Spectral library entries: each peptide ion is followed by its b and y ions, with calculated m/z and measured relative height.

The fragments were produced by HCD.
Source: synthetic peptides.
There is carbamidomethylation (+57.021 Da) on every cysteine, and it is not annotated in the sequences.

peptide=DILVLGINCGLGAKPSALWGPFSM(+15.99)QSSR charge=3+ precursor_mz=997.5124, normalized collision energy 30
175.119 / 4 (y1+)
229.118 / 67 (b2+)
342.202 / 100 (b3+)
441.271 / 40 (b4+)
477.242 / 2 (y4+)
478.219 / 10 (y8++)
506.729 / 5 (y9++)
554.355 / 6 (b5+)
599.769 / 2 (y10++)
611.376 / 11 (b6+)
711.309 / 8 (y6+)
724.460 / 2 (b7+)
783.872 / 2 (y14++)
847.920 / 6 (y15++)
858.377 / 2 (y7+)
911.949 / 2 (y17++)
955.430 / 14 (y8+)
968.491 / 1 (y18++)
997.002 / 4 (y19++)
998.534 / 8 (b9+)
1012.452 / 33 (y9+)
1077.017 / 6 (y20++)
1134.038 / 17 (y21++)
1190.580 / 7 (y22++)
1198.531 / 16 (y10+)
1219.091 / 36 (y23++)
1275.633 / 32 (y24++)
1311.615 / 5 (y11+)
1325.167 / 8 (y25++)
1381.709 / 2 (y26++)
1566.737 / 19 (y14+)

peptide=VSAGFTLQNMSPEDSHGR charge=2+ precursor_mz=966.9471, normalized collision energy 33
175.119 / 12 (y1+)
187.108 / 9 (b2+)
232.140 / 22 (y2+)
258.145 / 3 (b3+)
315.166 / 10 (b4+)
369.199 / 17 (y3+)
456.231 / 63 (y4+)
462.235 / 7 (b5+)
563.282 / 7 (b6+)
571.258 / 24 (y5+)
629.267 / 4 (y11++)
676.366 / 7 (b7+)
700.301 / 4 (y6+)
736.333 / 5 (y13++)
797.354 / 100 (y7+)
804.425 / 6 (b8+)
809.868 / 3 (y14++)
838.378 / 6 (y15++)
873.897 / 6 (y16++)
884.386 / 81 (y8+)
917.413 / 3 (y17++)
1015.426 / 49 (y9+)
1129.469 / 76 (y10+)
1257.528 / 56 (y11+)
1370.612 / 33 (y12+)
1471.659 / 26 (y13+)
1618.728 / 3 (y14+)
1675.749 / 3 (y15+)

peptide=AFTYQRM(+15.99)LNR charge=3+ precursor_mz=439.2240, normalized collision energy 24
175.119 / 1 (y1+)
219.113 / 9 (b2+)
275.144 / 1 (y4++)
289.162 / 1 (y2+)
320.160 / 1 (b3+)
353.195 / 1 (y5++)
384.195 / 1 (b6++)
402.246 / 1 (y3+)
417.224 / 5 (y6++)
498.756 / 18 (y7++)
549.280 / 100 (y8++)
549.281 / 100 (y4+)
622.814 / 12 (y9++)